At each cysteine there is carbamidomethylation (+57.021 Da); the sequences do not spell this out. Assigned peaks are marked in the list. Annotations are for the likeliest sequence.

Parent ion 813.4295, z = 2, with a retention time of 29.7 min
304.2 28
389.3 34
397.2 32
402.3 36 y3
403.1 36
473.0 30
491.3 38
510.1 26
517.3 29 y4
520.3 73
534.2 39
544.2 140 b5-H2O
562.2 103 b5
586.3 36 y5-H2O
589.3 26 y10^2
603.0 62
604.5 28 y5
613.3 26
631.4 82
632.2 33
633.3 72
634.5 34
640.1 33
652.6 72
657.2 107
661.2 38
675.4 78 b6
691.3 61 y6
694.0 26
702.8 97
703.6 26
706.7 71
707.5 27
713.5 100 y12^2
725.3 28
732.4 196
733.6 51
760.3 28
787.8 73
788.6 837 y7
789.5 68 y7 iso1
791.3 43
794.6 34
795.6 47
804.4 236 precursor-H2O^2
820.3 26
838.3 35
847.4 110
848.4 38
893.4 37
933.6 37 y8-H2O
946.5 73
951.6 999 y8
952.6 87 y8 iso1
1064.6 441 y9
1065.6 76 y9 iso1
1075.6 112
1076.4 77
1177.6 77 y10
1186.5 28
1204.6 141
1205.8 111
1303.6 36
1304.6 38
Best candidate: AEFTLIYPSSDKVR
Confidence in the match: 99%
Monoisotopic mass: 1624.8461 Da
Precursor mass error: -1.0 ppm
Share of listed intensity explained: 58%
Observed mass: 1624.844 Da

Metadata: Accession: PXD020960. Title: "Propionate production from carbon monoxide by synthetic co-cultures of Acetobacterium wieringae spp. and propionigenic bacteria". The study covers Acetobacterium wieringae and Anaerotignum neopropionicum DSM 3847. Recorded for this sample: strain: Acetobacterium wieringae strain JM + Anaerotignum neopropionicum DSM 3847; material: cell pellet; treatment: carbon monoxide with 20 mM acetate; medium: basal medium with 1 mM formate, 0.1 g/L yeast extract, 20 mM acetate, CO/N2/CO2 (50:30:20) headspace; time: day 4; extract: SDS lysate, in-gel trypsin digest; fraction: gel slice 2. The digesting enzyme was trypsin. Recorded with CID fragmentation (instrument: LTQ Orbitrap). Fragment tolerance: 0.5 m/z.